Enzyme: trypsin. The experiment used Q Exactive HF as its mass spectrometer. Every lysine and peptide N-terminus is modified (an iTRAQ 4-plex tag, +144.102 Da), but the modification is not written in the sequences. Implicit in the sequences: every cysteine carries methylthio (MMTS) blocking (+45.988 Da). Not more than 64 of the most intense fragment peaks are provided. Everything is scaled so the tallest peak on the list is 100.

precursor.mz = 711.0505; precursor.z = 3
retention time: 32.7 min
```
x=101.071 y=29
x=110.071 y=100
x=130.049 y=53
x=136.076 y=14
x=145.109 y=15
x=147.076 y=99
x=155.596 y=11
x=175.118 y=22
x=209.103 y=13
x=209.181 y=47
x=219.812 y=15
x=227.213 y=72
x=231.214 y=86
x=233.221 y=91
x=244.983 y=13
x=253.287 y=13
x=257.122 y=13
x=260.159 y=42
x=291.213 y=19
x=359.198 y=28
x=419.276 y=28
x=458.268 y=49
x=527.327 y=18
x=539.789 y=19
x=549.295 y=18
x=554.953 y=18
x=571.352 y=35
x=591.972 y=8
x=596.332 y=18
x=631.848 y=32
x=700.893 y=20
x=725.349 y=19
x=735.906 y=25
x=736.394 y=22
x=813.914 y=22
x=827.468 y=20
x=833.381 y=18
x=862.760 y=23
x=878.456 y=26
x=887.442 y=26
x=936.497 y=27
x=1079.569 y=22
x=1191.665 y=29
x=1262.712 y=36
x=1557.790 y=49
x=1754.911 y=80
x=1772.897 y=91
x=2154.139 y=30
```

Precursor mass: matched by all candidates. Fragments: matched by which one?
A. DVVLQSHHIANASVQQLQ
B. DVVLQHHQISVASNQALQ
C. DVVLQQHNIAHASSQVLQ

Candidate C, DVVLQQHNIAHASSQVLQ.

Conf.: confident
Fragment matches: 101.07 -> Q immonium, 110.07 -> H immonium, 130.05 -> y1-NH3+, 145.11 -> tag ion, 147.08 -> y1+, 209.10 -> int. AH, 257.12 -> int. QQ, 260.16 -> y2+, 359.20 -> b2+, 458.27 -> b3+, 539.79 -> b8++, 571.35 -> b4+, 596.33 -> b9++, 631.85 -> b10++, 735.91 -> b12++, 813.91 -> b14-H2O++, 827.47 -> b6+, 878.46 -> b15-NH3++, 936.50 -> b16++, 1191.67 -> b9+, 1262.71 -> b10+, 1557.79 -> b13+, 1754.91 -> b15-H2O+, 1772.90 -> b15+